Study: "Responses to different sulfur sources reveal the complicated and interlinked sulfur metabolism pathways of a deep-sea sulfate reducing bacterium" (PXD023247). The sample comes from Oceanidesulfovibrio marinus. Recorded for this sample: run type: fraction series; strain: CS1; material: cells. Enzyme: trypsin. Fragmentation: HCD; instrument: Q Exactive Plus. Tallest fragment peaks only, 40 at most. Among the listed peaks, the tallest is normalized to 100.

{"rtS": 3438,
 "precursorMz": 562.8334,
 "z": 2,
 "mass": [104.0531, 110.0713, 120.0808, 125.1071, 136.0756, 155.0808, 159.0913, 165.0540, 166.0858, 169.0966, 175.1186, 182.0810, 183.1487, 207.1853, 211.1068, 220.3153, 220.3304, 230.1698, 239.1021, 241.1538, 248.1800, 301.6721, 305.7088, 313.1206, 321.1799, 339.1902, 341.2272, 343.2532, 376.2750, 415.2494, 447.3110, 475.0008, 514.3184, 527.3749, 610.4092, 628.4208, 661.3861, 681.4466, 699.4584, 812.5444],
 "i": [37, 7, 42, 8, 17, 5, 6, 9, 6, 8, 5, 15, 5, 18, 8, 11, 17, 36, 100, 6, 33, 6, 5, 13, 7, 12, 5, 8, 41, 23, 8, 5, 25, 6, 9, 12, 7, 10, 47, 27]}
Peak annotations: 182.0810 -> y1, 313.1206 -> y2, 343.2532 -> b1, 527.3749 -> b3, 628.4208 -> b4, 699.4584 -> b5, 812.5444 -> b6, 610.4092 -> b4-H2O, 681.4466 -> b5-H2O, 104.0531 -> Imm-M, 136.0756 -> Imm-Y, 230.1698 -> cleaved tag
Shortlist:
  [TMT6plex]-LLATALMY (99%)
Modifications: a TMT 6/10/11-plex tag on the N-terminus; Molecular formula: C50[13C]4H90N9[15N]O13S; Calculated mass: 1123.6514 Da; Error: +0.7 ppm; Explained intensity: 35%; Bond coverage: 6 of 7; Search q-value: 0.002; Source protein: Phosphoesterase (DQK91_03135, A0A6P1ZMM7); Residues: 155-162; Protein's organism: Oceanidesulfovibrio marinus; Peptide ends: one end was not made by the enzyme; Stretches of unproven order: L2-A3